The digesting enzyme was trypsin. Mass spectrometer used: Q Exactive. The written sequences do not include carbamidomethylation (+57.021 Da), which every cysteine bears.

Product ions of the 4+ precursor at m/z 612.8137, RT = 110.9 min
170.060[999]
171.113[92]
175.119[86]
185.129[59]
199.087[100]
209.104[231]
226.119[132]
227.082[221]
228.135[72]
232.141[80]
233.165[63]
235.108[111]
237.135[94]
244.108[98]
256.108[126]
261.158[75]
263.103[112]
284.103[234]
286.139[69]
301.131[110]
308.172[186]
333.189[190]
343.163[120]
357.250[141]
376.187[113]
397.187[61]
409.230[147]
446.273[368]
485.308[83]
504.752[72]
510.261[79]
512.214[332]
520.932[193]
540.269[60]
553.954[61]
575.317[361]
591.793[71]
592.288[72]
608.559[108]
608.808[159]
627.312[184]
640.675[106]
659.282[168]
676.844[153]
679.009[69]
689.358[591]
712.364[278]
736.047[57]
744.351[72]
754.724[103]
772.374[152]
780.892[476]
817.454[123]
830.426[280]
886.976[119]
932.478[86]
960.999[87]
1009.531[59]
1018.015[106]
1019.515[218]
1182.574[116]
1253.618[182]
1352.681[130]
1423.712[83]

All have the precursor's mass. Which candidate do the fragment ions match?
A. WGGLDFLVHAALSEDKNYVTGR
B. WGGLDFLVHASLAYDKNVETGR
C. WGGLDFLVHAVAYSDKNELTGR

Option C: WGGLDFLVHAVAYSDKNELTGR. The counts of b and y ions that match are 18 for A, 19 for B and 30 for C.

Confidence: very high
Peak identities:
  175.119 y1
  232.141 y2
  333.189 y3
  446.273 y4
  575.317 y5
  689.358 y6
  817.454 y7
  409.230 y7 2+
  932.478 y8
  1019.515 y9
  510.261 y9 2+
  1182.574 y10
  591.793 y10 2+
  1253.618 y11
  627.312 y11 2+
  1352.681 y12
  676.844 y12 2+
  1423.712 y13
  712.364 y13 2+
  780.892 y14 2+
  520.932 y14 3+
  830.426 y15 2+
  553.954 y15 3+
  886.976 y16 2+
  640.675 y17 3+
  1018.015 y18 2+
  679.009 y18 3+
  754.724 y21 3+
  244.108 b2
  301.131 b3
  772.374 y14-NH3 2+
  608.559 prec-NH3 4+
  171.113 internal GL
  209.104 internal HA
  228.135 internal GGL
  233.165 internal FL-CO
  235.108 internal AY
  237.135 internal VH
  261.158 internal FL
  263.103 internal DF
  286.139 internal GLD
  308.172 internal VHA
  343.163 internal GGLD
  376.187 internal LDF
  608.808 prec-NH3 4+ isotope